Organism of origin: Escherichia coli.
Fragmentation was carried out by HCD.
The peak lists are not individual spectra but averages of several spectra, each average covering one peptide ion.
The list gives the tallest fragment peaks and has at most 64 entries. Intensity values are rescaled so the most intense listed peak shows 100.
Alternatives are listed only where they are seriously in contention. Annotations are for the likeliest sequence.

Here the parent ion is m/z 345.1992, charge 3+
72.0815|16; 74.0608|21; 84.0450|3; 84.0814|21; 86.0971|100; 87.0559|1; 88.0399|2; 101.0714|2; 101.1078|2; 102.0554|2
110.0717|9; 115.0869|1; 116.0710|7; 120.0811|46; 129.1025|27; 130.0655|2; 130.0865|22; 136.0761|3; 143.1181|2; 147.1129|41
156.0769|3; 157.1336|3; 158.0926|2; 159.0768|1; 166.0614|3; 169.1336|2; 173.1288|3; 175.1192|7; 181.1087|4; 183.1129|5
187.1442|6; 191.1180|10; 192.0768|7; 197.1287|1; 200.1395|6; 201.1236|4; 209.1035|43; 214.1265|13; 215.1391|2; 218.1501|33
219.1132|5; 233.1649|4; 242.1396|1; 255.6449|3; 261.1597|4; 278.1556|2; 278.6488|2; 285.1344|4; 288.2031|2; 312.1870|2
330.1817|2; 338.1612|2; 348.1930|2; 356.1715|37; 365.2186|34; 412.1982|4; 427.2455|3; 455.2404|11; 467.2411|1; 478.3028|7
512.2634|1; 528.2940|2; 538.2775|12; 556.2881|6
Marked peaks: 86.10 (imm. L/I) | 120.08 (imm. F) | 209.10 (b2) | 147.11 (y1) | 356.17 (b3) | 365.22 (y3) | 218.15 (y2) | 129.10 (y1-H2O) | 130.09 (y1-NH3) | 84.08 (imm. K-NH3) | 74.06 (y1(2+)) | 72.08 (imm. V) | 538.28 (b5-H2O) | 455.24 (b4) | 191.12 (internal-FA-CO) | 110.07 (imm. H) | 478.30 (y4) | 200.14 (y2-H2O) | 556.29 (b5) | 187.14 (internal-TI-CO) | 183.11 (y3(2+)) | 219.11 (internal-FA) | 181.11 (a2) | 201.12 (y2-NH3) | 233.16 (internal-IF-CO) | 261.16 (internal-IF) | 285.13 (internal-HF) | 427.25 (a4) | 338.16 (b3-H2O) | 215.14 (internal-TI) | 278.65 (b5(2+)) | 101.11 (imm. K) | 348.19 (y3-NH3) | 528.29 (a5) | 197.13 (internal-TI-H2O)
Best candidate: AHFVTIFAK (very strong, 99%)
Modifications: none
Formula: C51H76N12O11
Protein: Xanthine-guanine phosphoribosyltransferase (gpt, P0A9M5)
Protein positions: 107-115
Taxon: Escherichia coli
Residues the ladder does not order: A1-H2